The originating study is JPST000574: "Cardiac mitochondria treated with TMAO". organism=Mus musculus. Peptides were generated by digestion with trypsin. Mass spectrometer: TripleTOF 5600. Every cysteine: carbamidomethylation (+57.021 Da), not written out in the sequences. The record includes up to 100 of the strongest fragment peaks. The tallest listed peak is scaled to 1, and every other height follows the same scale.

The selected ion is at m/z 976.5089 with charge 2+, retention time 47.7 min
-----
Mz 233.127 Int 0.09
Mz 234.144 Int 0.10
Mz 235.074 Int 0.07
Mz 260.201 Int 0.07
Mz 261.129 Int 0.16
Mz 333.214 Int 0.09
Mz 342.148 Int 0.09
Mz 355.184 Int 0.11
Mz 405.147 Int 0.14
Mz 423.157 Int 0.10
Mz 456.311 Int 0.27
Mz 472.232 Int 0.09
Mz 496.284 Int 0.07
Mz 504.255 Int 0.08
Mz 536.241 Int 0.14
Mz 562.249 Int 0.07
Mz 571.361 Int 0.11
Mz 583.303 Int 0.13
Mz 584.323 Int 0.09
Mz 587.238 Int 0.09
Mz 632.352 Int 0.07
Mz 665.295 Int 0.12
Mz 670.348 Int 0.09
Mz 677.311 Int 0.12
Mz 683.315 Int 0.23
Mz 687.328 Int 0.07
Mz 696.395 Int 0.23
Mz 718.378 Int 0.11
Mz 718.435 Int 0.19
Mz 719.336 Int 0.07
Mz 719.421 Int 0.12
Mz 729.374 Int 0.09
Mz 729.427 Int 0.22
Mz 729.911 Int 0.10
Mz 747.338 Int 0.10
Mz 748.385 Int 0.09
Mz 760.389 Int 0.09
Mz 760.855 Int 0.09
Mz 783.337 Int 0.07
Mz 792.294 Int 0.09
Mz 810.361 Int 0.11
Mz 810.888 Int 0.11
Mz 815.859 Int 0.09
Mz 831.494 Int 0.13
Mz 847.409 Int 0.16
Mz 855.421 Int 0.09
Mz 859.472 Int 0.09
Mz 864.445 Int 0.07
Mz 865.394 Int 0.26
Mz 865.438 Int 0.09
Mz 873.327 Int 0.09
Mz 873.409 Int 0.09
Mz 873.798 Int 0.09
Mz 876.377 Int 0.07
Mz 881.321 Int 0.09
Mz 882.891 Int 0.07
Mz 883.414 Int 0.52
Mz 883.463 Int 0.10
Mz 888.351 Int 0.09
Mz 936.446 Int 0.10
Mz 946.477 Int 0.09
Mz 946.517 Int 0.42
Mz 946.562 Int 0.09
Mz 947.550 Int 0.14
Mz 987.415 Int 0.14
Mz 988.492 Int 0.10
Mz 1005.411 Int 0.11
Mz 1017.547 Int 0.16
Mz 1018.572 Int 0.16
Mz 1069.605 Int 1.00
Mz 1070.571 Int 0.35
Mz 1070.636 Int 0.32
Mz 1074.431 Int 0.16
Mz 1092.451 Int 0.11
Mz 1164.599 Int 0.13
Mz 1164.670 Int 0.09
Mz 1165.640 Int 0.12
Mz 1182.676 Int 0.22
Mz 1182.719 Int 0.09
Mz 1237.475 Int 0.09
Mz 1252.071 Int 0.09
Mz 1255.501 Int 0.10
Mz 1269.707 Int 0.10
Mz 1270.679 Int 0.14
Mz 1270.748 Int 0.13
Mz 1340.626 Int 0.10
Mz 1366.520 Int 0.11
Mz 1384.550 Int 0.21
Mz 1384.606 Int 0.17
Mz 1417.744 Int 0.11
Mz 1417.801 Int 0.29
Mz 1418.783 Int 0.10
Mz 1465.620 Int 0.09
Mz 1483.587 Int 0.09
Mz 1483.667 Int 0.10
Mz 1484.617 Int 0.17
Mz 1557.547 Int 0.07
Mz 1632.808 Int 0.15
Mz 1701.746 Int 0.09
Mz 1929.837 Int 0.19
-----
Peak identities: 1069.605 [y9], 883.414 [b8], 696.395 [y6], 683.315 [b6], 1182.676 [y10], 536.241 [b5], 405.147 [b4-H2O], 583.303 [y5], 1165.640 [y10-NH3], 665.295 [b6-H2O], 1269.707 [y11], 234.144 [y2], 423.157 [b4], 1164.670 [y10-H2O], 333.214 [y3], 496.284 [y4]
Assignment: TSSM[Oxidation]IFSIPYIISYVSK
Reliability: almost certain
Modified residues: oxidation on M4
Chemical formula: C91H142N18O27S
Theoretical neutral mass: 1951.0013 Da
Share of listed intensity explained: 25%
Bonds covered: 10 of 16
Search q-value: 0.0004
Protein: Oxaloacetate tautomerase FAHD1, mitochondrial (Fahd1, Q8R0F8)
Position in protein: 159-175
Measured neutral mass: 1951.003 Da
Order taken from the database: T1-M4, P9-I11, S16-K17